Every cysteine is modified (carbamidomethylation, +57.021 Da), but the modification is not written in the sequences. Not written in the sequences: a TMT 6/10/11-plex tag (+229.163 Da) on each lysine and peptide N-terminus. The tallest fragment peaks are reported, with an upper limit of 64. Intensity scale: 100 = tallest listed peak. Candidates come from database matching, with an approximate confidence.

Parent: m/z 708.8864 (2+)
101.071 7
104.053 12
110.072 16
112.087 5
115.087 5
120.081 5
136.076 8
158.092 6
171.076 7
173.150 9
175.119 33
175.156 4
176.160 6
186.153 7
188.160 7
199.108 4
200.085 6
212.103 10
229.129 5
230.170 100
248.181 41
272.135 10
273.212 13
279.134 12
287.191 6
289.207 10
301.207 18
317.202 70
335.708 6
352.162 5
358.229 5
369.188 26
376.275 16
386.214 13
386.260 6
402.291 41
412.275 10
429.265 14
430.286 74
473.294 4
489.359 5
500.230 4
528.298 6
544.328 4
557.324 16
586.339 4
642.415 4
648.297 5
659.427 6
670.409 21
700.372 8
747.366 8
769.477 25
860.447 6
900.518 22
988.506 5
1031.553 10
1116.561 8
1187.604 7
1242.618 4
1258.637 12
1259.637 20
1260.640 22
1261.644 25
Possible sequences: {"AQQLVMMPNR": "99%"}
Mods: only the fixed ones
Theoretical neutral mass: 1415.7580 Da
Precursor error: +0.2 ppm
Bonds covered: 8 of 9
Source protein: G1 to S phase transition 1, like (GSPT1, A0A669CEQ9)
Protein positions: 450-459
Species: Oreochromis niloticus
Marked peaks: 175.119 (y1), 386.214 (y3), 648.297 (y5), 747.366 (y6), 860.447 (y7), 988.506 (y8), 1116.561 (y9), 301.207 (b1), 429.265 (b2), 557.324 (b3), 670.409 (b4), 769.477 (b5), 900.518 (b6), 1031.553 (b7), 158.092 (y1-NH3), 272.135 (y2-NH3), 369.188 (y3-NH3), 500.230 (y4-NH3), 273.212 (a1), 642.415 (a4), 700.372 (precursor-NH3^2), 101.071 (imm Q), 104.053 (imm M), 112.087 (imm R-NH3), 230.170 (tag ion)

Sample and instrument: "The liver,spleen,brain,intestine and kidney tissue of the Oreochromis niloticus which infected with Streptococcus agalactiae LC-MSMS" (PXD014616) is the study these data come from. Sample source (organism): Oreochromis niloticus niloticus. Sample details: fraction: 10. Digested with trypsin. Mass spectrometer: Q Exactive. Fragmentation method: HCD.